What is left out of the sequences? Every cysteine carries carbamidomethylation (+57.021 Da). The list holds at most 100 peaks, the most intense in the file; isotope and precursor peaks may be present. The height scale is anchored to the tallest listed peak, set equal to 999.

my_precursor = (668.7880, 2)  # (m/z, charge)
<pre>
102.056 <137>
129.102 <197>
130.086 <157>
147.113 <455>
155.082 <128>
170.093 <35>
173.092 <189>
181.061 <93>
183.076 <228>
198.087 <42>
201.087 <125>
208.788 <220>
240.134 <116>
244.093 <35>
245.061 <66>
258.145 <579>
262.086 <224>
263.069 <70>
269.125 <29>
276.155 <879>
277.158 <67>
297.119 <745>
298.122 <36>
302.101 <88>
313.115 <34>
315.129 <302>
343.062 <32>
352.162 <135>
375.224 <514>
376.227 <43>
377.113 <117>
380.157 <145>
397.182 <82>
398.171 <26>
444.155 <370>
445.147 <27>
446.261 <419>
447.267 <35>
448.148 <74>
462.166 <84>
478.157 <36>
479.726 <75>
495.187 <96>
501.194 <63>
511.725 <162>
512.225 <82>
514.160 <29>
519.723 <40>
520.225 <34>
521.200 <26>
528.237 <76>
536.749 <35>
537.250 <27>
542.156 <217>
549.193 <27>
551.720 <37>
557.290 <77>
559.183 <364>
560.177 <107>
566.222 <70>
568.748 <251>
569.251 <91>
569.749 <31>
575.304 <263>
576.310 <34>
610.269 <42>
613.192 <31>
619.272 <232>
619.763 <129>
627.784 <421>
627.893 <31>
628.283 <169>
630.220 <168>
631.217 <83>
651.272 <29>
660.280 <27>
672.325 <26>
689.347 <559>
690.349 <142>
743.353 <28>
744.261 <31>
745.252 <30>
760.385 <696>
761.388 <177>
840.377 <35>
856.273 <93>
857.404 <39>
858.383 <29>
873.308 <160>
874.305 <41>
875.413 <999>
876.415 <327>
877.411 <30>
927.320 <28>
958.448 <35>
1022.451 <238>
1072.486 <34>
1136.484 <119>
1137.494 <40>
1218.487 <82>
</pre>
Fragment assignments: y1 at 147.113, y2 at 276.155, y3 at 375.224, y4 at 446.261, y5 at 575.304, y6 at 689.347, y7 at 760.385, y8 at 875.413, y9 at 1022.451, y9^2 at 511.725, y10 at 1136.484, y10^2 at 568.748, b2 at 201.087, b3 at 315.129, b4 at 462.166, y1-H2O at 129.102, y1-NH3 at 130.086, y2-H2O at 258.145, y5-H2O at 557.290, y6-NH3 at 672.325, y7-NH3 at 743.353, y8-H2O at 857.404, y8-NH3 at 858.383, y9-CH4SO at 958.448, y9-CH4SO^2 at 479.726, y10-CH4SO at 1072.486, y10-CH4SO^2 at 536.749, b2-H2O at 183.076, b3-H2O at 297.119, b4-H2O at 444.155, b5-H2O at 559.183, b6-H2O at 630.220, b7-H2O at 744.261, b7-NH3 at 745.252, b8-H2O at 873.308, a1 at 102.056, a2 at 173.092, precursor-NH3^2 at 660.280, int. NE at 244.093, int. NM[+15.9949] at 262.086, int. M[+15.9949]D at 263.069, int. NM[+15.9949]D at 377.113, int. ANM[+15.9949]D at 448.148, y2 iso1 at 277.158, b3-H2O iso1 at 298.122, y3 iso1 at 376.227, y4 iso1 at 447.267, y9^2 iso1 at 512.225, y10-CH4SO^2 iso1 at 537.250, y10^2 iso1 at 569.251, y10^2 iso2 at 569.749, y5 iso1 at 576.310, y6 iso1 at 690.349, y7 iso1 at 761.388, b8-H2O iso1 at 874.305, y8 iso1 at 876.415, y8 iso2 at 877.411, y10 iso1 at 1137.494
Proposed sequence: EANM[+15.9949]DANEAVEK - 99%
Modifications: oxidation on M4; Monoisotopic mass: 1335.5613 Da; Share of listed intensity explained: 76%; Backbone bonds with an ion: 10 of 11; Order not fixed by the main ion series: E1-A2

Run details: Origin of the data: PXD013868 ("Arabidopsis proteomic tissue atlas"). Material from Arabidopsis thaliana was analysed. Tissues homogenized, trypsin digested; full proteome fractionated by hydrophilic strong anion exchange (24 fractions), phosphopeptides IMAC-enriched and basic RP fractionated; native SEC (Superose 6, 80 fractions); DDA on Q Exactive HF. Conditions of this sample: strain: Columbia-0; genotype: wild type. Digestion was done with trypsin. The spectra come from Q Exactive HF, and fragmentation was by HCD.